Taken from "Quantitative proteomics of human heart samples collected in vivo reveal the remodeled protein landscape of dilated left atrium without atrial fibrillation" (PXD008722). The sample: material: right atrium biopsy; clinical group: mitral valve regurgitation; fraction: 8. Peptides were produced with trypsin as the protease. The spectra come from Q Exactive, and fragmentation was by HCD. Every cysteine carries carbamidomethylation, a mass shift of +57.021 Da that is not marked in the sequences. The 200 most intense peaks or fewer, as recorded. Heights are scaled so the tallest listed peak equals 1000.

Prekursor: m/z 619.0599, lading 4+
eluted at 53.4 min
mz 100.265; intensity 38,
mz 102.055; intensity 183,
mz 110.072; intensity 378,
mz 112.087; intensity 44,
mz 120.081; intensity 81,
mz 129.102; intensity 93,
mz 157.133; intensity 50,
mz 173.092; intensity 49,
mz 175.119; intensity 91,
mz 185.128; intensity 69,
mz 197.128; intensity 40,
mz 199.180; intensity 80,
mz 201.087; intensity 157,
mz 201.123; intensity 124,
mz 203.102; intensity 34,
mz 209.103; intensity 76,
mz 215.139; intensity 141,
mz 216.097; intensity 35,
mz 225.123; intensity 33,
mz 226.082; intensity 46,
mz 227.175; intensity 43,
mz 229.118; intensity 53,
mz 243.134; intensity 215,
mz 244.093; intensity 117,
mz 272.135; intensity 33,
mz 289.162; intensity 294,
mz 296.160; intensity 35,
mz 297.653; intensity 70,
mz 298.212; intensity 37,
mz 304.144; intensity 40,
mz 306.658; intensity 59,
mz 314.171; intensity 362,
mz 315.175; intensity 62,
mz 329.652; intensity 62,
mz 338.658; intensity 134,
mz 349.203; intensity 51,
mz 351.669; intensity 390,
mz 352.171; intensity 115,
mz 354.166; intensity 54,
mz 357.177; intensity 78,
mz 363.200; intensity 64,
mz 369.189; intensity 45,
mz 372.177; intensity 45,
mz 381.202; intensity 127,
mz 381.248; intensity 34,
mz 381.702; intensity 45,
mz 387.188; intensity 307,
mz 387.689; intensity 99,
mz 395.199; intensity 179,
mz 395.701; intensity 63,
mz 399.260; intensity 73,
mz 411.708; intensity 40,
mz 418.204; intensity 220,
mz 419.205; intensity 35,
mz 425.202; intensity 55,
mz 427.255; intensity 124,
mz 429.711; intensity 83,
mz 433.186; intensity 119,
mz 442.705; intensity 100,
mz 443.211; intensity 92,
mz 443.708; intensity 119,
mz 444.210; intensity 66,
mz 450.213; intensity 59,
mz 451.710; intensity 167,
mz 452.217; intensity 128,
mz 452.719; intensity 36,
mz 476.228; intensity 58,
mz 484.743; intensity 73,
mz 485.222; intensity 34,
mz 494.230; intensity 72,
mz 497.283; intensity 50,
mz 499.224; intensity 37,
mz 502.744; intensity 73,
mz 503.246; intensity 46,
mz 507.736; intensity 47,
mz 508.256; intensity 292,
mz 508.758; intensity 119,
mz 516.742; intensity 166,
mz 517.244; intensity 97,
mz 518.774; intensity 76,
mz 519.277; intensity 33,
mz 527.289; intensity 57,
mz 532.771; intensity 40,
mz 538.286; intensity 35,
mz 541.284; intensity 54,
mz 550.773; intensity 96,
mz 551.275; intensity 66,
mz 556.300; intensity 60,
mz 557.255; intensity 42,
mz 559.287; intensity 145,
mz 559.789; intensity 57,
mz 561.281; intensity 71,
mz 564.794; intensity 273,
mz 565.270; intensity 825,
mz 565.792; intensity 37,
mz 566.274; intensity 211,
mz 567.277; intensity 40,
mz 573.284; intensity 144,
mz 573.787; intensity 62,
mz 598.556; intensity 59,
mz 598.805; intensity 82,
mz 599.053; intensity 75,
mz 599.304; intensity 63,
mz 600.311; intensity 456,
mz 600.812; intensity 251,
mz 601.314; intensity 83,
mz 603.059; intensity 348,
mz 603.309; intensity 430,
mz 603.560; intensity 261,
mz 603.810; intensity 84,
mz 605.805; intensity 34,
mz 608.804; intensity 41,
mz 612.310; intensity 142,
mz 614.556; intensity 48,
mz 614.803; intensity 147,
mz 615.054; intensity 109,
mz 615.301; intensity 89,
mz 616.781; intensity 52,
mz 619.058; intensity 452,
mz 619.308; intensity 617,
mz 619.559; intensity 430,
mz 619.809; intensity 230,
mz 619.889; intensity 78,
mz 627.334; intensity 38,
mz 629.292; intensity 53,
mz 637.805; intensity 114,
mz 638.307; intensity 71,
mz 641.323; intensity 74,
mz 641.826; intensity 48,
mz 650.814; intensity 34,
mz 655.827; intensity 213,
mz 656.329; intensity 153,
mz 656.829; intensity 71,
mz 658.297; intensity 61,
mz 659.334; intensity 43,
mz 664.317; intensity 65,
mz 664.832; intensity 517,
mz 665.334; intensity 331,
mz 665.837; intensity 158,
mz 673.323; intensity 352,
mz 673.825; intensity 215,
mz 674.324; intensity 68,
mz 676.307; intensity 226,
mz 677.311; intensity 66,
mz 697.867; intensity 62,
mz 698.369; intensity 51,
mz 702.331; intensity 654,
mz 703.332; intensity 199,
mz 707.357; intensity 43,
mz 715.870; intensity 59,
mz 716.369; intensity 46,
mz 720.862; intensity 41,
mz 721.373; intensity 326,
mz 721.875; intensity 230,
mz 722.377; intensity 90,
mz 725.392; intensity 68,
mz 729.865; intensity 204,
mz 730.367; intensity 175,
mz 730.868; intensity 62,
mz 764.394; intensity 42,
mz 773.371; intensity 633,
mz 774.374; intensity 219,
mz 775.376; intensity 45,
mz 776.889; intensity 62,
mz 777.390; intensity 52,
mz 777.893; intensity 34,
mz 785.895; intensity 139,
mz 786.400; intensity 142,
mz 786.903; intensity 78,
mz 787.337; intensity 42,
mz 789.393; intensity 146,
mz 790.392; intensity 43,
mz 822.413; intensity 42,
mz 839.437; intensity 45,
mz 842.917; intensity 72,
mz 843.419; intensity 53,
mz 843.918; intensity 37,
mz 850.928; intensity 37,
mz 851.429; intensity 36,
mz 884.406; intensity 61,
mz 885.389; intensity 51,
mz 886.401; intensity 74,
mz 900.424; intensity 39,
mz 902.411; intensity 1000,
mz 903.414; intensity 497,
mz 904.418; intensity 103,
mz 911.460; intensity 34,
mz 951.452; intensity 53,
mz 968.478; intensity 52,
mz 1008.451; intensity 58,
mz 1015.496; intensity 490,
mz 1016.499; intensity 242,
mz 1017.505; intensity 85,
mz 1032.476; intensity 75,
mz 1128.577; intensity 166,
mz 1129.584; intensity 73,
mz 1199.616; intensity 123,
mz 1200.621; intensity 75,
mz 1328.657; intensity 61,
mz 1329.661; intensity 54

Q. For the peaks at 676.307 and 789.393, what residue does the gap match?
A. The gap is 113.086, which matches leucine or isoleucine (L/I), residue mass 113.084.

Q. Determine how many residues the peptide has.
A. 20 amino acid residues.

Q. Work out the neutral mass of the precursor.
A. 2472.210 Da = 4 × (m/z − 1.00728).

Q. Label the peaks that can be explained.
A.
175.119 → y1+ +R
289.162 → y2+ +N
418.204 → y3+ +E
565.270 → y4+ +F
702.331 → y5+ +H
351.669 → y5++
773.371 → y6+ +A
387.188 → y6++
902.411 → y7+ +E
451.710 → y7++
1015.496 → y8+ +I
508.256 → y8++
1128.577 → y9+ +L
564.794 → y9++
1199.616 → y10+ +A
600.311 → y10++
1328.657 → y11+ +Q(+0.98)
664.832 → y11++
721.373 → y12++ +L
785.895 → y13++ +E
842.917 → y14++ +N
304.144 → b2+ +RM(+15.99)
433.186 → b3+ +E
561.281 → b4+ +K
676.307 → b5+ +D
338.658 → b5++
789.393 → b6+ +L
395.199 → b6++
452.217 → b7++ +N
1032.476 → b8+ +E
516.742 → b8++
573.284 → b9++ +L
637.805 → b10++ +Q(+0.98)
673.323 → b11++ +A
729.865 → b12++ +L
850.928 → b14++ +IE
272.135 → y2-NH3+
884.406 → y7-H2O+
885.389 → y7-NH3+
442.705 → y7-H2O++
655.827 → y11-H2O++
776.889 → y13-H2O++
369.189 → b3-CH4SO+
497.283 → b4-CH4SO+
612.310 → b5-CH4SO+
658.297 → b5-H2O+
329.652 → b5-H2O++
725.392 → b6-CH4SO+
839.437 → b7-CH4SO+
886.401 → b7-NH3+
443.708 → b7-NH3++
968.478 → b8-CH4SO+
507.736 → b8-H2O++
629.292 → b10-NH3++
664.317 → b11-H2O++
720.862 → b12-H2O++
603.059 → p-CH4SO++++
614.556 → p-H2O++++
614.803 → p-NH3++++
619.058 → p++++
157.133 → int(AL-CO)
173.092 → int(Q(+0.98)A-CO)
185.128 → int(AL)
199.180 → int(LI-CO)
201.087 → int(Q(+0.98)A)
201.123 → int(DL-CO)
209.103 → int(AH)
215.139 → int(EL-CO)
216.097 → int(NE-CO)
225.123 → int(EL-H2O)
226.082 → int(NE-H2O)
227.175 → int(LI)
229.118 → int(DL)
243.134 → int(EL)
244.093 → int(NE)
298.212 → int(ALI)
314.171 → int(LQ(+0.98)A)
354.166 → int(ELQ(+0.98)-H2O)
357.177 → int(LNE)
372.177 → int(ELQ(+0.98))
427.255 → int(LQ(+0.98)AL)
443.211 → int(ELQ(+0.98)A)
102.055 → immonium E
110.072 → immonium H
112.087 → immonium R-NH3
120.081 → immonium F
315.175 → int(LQ(+0.98)A) 13C
352.171 → y5++ 13C
387.689 → y6++ 13C
395.701 → b6++ 13C
419.205 → y3+ 13C
444.210 → b7-NH3++ 13C
452.719 → b7++ 13C
508.758 → y8++ 13C
517.244 → b8++ 13C
566.274 → y4+ 13C
567.277 → y4+ 13C2
573.787 → b9++ 13C
600.812 → y10++ 13C
601.314 → y10++ 13C2
603.309 → p-CH4SO++++ 13C
603.560 → p-CH4SO++++ 13C2
603.810 → p-CH4SO++++ 13C3
615.054 → p-NH3++++ 13C
615.301 → p-NH3++++ 13C2
619.308 → p++++ 13C
619.559 → p++++ 13C2
619.809 → p++++ 13C3
638.307 → b10++ 13C
656.329 → y11-H2O++ 13C
656.829 → y11-H2O++ 13C2
665.334 → y11++ 13C
665.837 → y11++ 13C2
673.825 → b11++ 13C
674.324 → b11++ 13C2
677.311 → b5+ 13C
703.332 → y5+ 13C
721.875 → y12++ 13C
722.377 → y12++ 13C2
730.367 → b12++ 13C
730.868 → b12++ 13C2
774.374 → y6+ 13C
775.376 → y6+ 13C2
777.390 → y13-H2O++ 13C
777.893 → y13-H2O++ 13C2
786.400 → y13++ 13C
786.903 → y13++ 13C2
790.392 → b6+ 13C
843.419 → y14++ 13C
843.918 → y14++ 13C2
851.429 → b14++ 13C
903.414 → y7+ 13C
904.418 → y7+ 13C2
1016.499 → y8+ 13C
1017.505 → y8+ 13C2
1129.584 → y9+ 13C
1200.621 → y10+ 13C
1329.661 → y11+ 13C

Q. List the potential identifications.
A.
* RM(+15.99)EKDLNELQ(+0.98)ALIEAHFENR (near certain)

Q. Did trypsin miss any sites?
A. 2; cleavage was missed after R1 and K4.